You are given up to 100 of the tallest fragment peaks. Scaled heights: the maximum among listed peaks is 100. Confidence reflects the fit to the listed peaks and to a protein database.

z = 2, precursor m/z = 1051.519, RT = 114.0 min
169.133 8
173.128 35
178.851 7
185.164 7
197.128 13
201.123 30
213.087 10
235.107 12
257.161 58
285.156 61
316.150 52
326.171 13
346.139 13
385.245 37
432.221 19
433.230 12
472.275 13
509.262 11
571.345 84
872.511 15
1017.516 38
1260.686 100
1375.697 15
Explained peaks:
y5 571.35
y8 +STL 872.51
y12 1260.69
y13 +D 1375.70
b2 +SL 201.12
b3 +D 316.15
a2 173.13
internal DP 213.09
internal FS 235.11
internal LPD 326.17
Hits:
* SLDFTYDPSGFSTLPDLVK 90%
Modified residues: none; Molecular formula: C97H144N20O32; Theoretical neutral mass: 2101.0256 Da; Bond coverage: 6 of 18; Taxon: Danio rerio; Observed mass: 2101.023 Da

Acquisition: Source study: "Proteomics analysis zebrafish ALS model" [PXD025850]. Sample: Danio rerio. Proteomics of 6 day old zebrafish larvae comparing a stable C9orf72 knockdown line (C9-miR, synthetic miRNA) with wild-type siblings. The study asks how reduced C9orf72 function alters the larval proteome in an ALS/FTD model. Recorded for this sample: material: whole larvae; time: 6 days post fertilization. The digesting enzyme was trypsin. Spectra were acquired on Q Exactive.